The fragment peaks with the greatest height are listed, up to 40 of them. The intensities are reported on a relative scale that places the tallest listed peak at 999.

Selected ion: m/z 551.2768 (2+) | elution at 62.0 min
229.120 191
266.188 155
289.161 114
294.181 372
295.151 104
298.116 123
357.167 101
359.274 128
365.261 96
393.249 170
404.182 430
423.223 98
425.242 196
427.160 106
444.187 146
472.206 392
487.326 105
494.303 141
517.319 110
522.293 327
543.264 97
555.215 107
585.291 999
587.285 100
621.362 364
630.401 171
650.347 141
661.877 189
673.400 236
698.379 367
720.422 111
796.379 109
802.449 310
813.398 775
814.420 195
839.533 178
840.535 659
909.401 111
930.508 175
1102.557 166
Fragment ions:
* 472.206 = y3
* 585.291 = y4
* 698.379 = y5
* 813.398 = y6
* 404.182 = b3
* 295.151 = y2-17
* 796.379 = y6-17
Call: [+27.9949]-FIDILC[+57.0215]HR 80%
Measured neutral mass: 1100.539 Da

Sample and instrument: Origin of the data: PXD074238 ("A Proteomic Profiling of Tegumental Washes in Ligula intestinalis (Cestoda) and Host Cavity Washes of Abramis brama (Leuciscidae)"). The study characterises the host–parasite interface between Ligula intestinalis plerocercoids and their fish host, the common bream. Proteomes of tegumental washes from the parasite surface and of body cavity washes from infected and uninfected bream were compared, with each sample run in duplicate. Experimental condition: extract: PBS wash with protease inhibitors. The peptides come from proteins digested with trypsin. Instrument: timsTOF Pro.